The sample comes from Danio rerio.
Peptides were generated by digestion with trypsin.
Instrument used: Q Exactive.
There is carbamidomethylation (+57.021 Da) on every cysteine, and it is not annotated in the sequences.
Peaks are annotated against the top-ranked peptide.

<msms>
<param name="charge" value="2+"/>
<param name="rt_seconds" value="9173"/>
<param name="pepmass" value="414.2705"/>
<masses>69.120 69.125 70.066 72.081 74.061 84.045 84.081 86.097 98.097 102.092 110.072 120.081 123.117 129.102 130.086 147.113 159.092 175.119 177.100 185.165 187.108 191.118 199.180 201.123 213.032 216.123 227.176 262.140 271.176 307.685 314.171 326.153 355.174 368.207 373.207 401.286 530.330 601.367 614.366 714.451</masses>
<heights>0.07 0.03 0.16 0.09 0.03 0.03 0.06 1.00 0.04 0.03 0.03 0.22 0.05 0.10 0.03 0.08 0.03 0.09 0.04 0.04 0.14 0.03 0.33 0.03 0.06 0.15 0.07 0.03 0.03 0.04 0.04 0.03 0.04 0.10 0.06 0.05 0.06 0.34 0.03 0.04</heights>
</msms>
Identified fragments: y1 175.119, y3 401.286, y4 530.330, y5 601.367, y6 714.451, b2 227.176, y2-NH3 271.176, a2 199.180, internal-LAE 314.171, imm E-H2O 84.045, imm L/I 86.097
Peptide matches:
#1 LLAELLR: unlikely, 30%
#2 IIAELLR: unlikely, 30%
#3 LLAELIR: unlikely, 30%
Precursor neutral mass: 826.526 Da